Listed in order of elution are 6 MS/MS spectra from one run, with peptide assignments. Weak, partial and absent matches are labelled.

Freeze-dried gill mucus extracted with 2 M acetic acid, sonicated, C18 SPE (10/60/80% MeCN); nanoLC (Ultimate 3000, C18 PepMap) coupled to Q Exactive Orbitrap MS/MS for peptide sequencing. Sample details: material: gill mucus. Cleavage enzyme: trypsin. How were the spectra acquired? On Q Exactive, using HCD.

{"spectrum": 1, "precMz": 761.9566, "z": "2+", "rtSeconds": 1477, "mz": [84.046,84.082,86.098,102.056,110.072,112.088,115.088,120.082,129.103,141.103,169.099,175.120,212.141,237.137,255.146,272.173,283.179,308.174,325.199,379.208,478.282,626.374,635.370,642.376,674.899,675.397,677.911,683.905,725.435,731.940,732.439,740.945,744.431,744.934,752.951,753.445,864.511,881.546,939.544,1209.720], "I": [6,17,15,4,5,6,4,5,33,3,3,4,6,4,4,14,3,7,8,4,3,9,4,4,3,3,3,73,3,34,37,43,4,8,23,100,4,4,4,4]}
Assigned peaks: 86.10: Imm-L/I | 112.09: Imm-R-NH3 | 120.08: Imm-F | 141.10: a2+ | 169.10: b2+ | 175.12: y1+ | 255.15: y2-NH3+ | 272.17: y2+ | 308.17: b3-NH3+ | 325.20: b3+ | 379.21: b4-NH3+ | 478.28: b5-NH3+ | 626.37: b12++ | 642.38: b6+ | 674.90: b13++ | 675.40: b13++ 13C | 677.91: y12++ | 752.95: prec-H2O++ | 753.45: prec-NH3++ | 864.51: y8-NH3+ | 939.54: b9+
Proposed peptides:
- APRAVFPSIVGRPR (probable)

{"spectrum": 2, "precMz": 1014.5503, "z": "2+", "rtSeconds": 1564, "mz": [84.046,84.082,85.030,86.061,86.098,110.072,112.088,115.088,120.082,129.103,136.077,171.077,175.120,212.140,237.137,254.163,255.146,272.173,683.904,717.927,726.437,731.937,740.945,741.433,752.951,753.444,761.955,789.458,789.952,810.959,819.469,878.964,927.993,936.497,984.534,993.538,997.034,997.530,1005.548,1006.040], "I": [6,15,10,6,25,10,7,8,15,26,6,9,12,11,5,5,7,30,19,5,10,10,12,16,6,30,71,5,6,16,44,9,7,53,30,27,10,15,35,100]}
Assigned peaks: 86.10: Imm-L/I | 112.09: Imm-R-NH3 | 120.08: Imm-F | 175.12: y1+ | 254.16: y2-H2O+ | 255.15: y2-NH3+ | 272.17: y2+ | 717.93: y13-NH3++ | 726.44: y13++ | 752.95: y14-H2O++ | 753.44: y14-NH3++ | 761.96: y14++ | 810.96: y15-NH3++ | 819.47: y15++ | 878.96: b17++ | 1005.55: prec-H2O++ | 1006.04: prec-NH3++
Proposed peptides:
- FAGDDAPRAVFPSIVGRPR (probable)

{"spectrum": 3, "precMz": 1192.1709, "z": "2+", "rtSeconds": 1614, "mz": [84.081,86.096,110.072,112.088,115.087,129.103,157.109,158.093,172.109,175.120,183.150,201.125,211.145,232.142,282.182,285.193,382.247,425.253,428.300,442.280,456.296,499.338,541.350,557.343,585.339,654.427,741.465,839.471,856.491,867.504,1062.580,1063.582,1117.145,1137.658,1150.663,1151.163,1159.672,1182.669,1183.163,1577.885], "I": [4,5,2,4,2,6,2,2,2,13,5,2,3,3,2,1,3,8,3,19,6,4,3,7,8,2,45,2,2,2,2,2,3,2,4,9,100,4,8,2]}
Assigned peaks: 84.08: Imm-K-NH3 | 86.10: Imm-L/I | 112.09: Imm-R-NH3 | 157.11: y1-H2O+ | 158.09: y1-NH3+ | 175.12: y1+ | 183.15: internal PI-CO | 201.13: b2+ | 211.15: internal PI | 232.14: y2+ | 282.18: b3-H2O+ | 425.25: y4-NH3+ | 428.30: a4+ | 442.28: y4+ | 456.30: b4+ | 541.35: y5+ | 557.34: a5+ | 585.34: b5+ | 654.43: y6+ | 741.47: y7+ | 839.47: y8-NH3+ | 856.49: y8+ | 1137.66: y11-NH3+ | 1159.67: prec-CH4SO++ | 1182.67: prec-H2O++ | 1183.16: prec-NH3++
Proposed peptides:
- ISVREPM[+15.9949]QTGIKAVDSLVPIGR selected as M+1 (probable)

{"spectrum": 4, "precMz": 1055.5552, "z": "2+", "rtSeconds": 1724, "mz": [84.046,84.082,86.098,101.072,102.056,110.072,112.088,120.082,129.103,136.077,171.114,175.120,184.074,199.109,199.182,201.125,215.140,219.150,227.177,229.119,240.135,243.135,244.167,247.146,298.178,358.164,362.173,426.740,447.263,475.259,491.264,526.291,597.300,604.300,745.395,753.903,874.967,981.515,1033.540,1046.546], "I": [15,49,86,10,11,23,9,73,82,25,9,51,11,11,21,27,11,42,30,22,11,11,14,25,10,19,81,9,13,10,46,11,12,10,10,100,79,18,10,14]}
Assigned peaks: 84.05: Imm-E-H2O | 86.10: Imm-L/I | 102.06: Imm-E | 112.09: Imm-R-NH3 | 120.08: Imm-F | 136.08: Imm-Y | 171.11: internal PT-CO | 175.12: y1+ | 199.11: internal PT | 201.13: internal TV | 215.14: internal LE-CO | 219.15: a2+ | 229.12: internal DL | 243.14: internal LE | 247.15: b2+ | 298.18: internal PTV | 358.16: internal DLE | 362.17: b3+ | 447.26: a4+ | 475.26: b4+ | 526.29: internal PTVID | 597.30: y5+ | 604.30: b5+ | 745.40: y13-NH3++ | 753.90: y13++ | 874.97: y15++ | 981.52: y8+ | 1046.55: prec-H2O++
Proposed peptides:
- FVDLEPTVIDEVRTGTYR (probable)

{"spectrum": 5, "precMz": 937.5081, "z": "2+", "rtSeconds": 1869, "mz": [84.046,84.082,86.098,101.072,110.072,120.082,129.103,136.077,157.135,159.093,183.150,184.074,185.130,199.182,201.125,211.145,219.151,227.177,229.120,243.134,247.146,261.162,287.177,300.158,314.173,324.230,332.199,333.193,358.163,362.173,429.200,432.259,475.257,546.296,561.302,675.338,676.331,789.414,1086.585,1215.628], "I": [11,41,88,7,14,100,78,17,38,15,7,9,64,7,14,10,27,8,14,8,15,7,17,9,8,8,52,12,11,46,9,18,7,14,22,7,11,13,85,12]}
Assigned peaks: 84.05: Imm-E-H2O | 86.10: Imm-L/I | 120.08: Imm-F | 157.14: a2+ | 185.13: b2+ | 201.13: internal TV | 219.15: internal FV-CO | 229.12: internal DL | 243.13: internal LE | 247.15: internal FV | 261.16: internal IF | 332.20: b3+ | 333.19: y3+ | 358.16: internal DLE | 362.17: internal FVD | 432.26: y4+ | 475.26: internal IFVD | 546.30: b5+ | 561.30: y5+ | 676.33: y6+ | 789.41: y7+ | 1086.59: y10+ | 1215.63: y11+
Proposed peptides:
- AIFVDLEPTVIDEVRTG (confident)

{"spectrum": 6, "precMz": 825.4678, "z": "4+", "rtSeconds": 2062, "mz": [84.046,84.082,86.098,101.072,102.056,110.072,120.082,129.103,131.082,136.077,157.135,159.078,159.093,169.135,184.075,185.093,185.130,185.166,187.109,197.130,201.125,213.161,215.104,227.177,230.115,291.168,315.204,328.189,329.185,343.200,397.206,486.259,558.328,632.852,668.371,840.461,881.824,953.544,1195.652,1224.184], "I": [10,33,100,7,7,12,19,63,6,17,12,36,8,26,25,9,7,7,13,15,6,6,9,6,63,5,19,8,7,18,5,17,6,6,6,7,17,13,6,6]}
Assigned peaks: 84.05: Imm-E-H2O | 84.08: Imm-K-NH3 | 86.10: Imm-L/I | 102.06: Imm-E | 129.10: y1-H2O+ | 131.08: a2+ | 157.14: internal AI-CO | 159.08: b2+ | 169.14: internal VP-CO | 185.13: internal AI | 185.17: internal IV-CO | 187.11: internal VD-CO | 197.13: internal VP | 213.16: internal IV | 215.10: internal VD | 227.18: internal LL | 230.12: b3+ | 291.17: y3+ | 315.20: a4+ | 328.19: internal IVD | 343.20: b4+ | 558.33: y6+ | 840.46: y9+ | 881.82: y27+++ | 953.54: y10+ | 1195.65: y13+ | 1224.18: y25++
Proposed peptides:
- TGAIVDVPVGEELLGRVVDALGNAID[-18.0106]GKGPIGSK (unlikely)
- TGAIVDVPVGEELLGRVVDALGNAID[-18.0106]GKGPLGSK (unlikely)